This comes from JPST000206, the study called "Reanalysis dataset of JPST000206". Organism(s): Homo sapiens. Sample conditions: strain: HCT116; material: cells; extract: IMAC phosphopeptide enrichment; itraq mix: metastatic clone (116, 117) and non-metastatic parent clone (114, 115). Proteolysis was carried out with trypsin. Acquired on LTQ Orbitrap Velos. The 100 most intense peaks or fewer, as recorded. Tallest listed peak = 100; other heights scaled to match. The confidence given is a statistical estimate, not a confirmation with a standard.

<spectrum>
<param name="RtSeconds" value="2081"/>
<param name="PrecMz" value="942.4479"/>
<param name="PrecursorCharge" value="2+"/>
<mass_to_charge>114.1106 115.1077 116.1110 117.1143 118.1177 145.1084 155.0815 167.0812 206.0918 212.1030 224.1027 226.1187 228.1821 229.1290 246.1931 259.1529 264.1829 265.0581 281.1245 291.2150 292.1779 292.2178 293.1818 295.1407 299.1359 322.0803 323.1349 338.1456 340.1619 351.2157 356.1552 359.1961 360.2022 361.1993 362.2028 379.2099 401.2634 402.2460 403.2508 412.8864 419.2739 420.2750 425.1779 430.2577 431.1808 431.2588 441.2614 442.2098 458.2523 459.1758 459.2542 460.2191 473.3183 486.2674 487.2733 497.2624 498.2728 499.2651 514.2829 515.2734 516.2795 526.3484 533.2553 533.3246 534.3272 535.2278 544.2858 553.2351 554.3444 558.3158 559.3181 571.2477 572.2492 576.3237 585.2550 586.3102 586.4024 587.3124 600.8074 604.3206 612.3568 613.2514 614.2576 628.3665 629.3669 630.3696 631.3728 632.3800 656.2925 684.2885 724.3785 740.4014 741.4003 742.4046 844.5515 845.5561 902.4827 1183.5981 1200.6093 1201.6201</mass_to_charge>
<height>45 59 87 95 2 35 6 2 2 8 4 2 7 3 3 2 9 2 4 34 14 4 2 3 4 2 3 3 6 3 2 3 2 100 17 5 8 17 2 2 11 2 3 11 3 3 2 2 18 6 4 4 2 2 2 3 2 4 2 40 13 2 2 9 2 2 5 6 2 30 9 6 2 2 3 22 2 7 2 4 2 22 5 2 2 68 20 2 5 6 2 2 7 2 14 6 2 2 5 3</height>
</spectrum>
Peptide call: [iTRAQ4plex]-FS[Phospho]PGAPGGSGSQPNQK[iTRAQ4plex]
How sure: 99%
Modifications: an iTRAQ 4-plex tag on the N-terminus, phosphorylation on S2 and an iTRAQ 4-plex tag on K16
Chemical formula: C72[13C]6H123N22[15N]2O28P
Monoisotopic mass: 1882.8818 Da
Error: -0.3 ppm
Intensity explained: 80%
Backbone bonds with an ion: 8 of 15
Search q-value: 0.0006
Source protein: Zyxin (ZYX, Q15942)
Fragment annotation: 114.1106 (tag reporter), 115.1077 (tag reporter), 116.1110 (tag reporter), 117.1143 (tag reporter), 118.1177 (tag reporter iso1), 145.1084 (whole tag), 155.0815 (int. PG), 212.1030 (int. PN), 226.1187 (int. QP), 264.1829 (a1), 265.0581 (int. S[Phospho]P), 291.2150 (y1), 292.1779 (b1), 292.2178 (y1 iso1), 293.1818 (b1 iso1), 299.1359 (int. PGGS), 322.0803 (int. S[Phospho]PG), 340.1619 (int. QPN), 356.1552 (int. PGGSG), 361.1993 (b2-H3PO4), 362.2028 (b2-H3PO4 iso1), 401.2634 (y2-H2O), 402.2460 (y2-NH3), 403.2508 (y2-NH3 iso1), 419.2739 (y2), 420.2750 (y2 iso1), 431.1808 (a2), 458.2523 (b3-H3PO4), 459.1758 (b2), 459.2542 (b3-H3PO4 iso1), 515.2734 (b4-H3PO4), 516.2795 (b4-H3PO4 iso1), 585.2550 (a4), 586.3102 (b5-H3PO4), 587.3124 (b5-H3PO4 iso1), 600.8074 (y11^2), 612.3568 (y4-H2O), 613.2514 (b4), 614.2576 (b4 iso1), 630.3696 (y4), 631.3728 (y4 iso1), 632.3800 (y4 iso2), 656.2925 (a5), 684.2885 (b5), 741.4003 (y5-NH3), 742.4046 (y5-NH3 iso1), 902.4827 (y7), 1200.6093 (y11), 1201.6201 (y11 iso1)